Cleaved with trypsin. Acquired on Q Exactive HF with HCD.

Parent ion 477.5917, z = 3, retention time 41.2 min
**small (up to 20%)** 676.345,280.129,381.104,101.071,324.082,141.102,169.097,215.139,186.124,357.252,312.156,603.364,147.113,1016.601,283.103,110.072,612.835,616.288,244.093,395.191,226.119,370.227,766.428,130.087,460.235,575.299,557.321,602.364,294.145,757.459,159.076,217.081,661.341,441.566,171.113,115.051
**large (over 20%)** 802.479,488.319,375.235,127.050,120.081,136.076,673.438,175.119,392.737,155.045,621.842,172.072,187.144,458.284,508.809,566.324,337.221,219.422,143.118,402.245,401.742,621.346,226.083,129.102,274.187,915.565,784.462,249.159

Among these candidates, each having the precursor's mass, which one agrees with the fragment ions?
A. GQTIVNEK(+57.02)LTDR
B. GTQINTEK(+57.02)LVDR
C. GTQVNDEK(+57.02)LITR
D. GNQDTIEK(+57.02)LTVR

Best fit: D
Tally of matched b and y ions: 1 for A, 2 for B, 2 for C and 14 for D.

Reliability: good, 90%
Fragment assignments: 101.071 -> immonium Q, 155.045 -> b2-NH3, 172.072 -> b2, 175.119 -> y1, 187.144 -> int. TI-CO, 215.139 -> int. TI, 217.081 -> int. DT, 244.093 -> int. QD, 274.187 -> y2, 283.103 -> b3-NH3, 337.221 -> y5^2, 375.235 -> y3, 392.737 -> y6-H2O^2, 401.742 -> y6^2, 458.284 -> y7^2, 488.319 -> y4, 508.809 -> y8^2, 557.321 -> y9-H2O^2, 566.324 -> y9^2, 621.346 -> y10-H2O^2, 621.842 -> y10-NH3^2, 673.438 -> y5, 784.462 -> y6-H2O, 802.479 -> y6, 915.565 -> y7, 1016.601 -> y8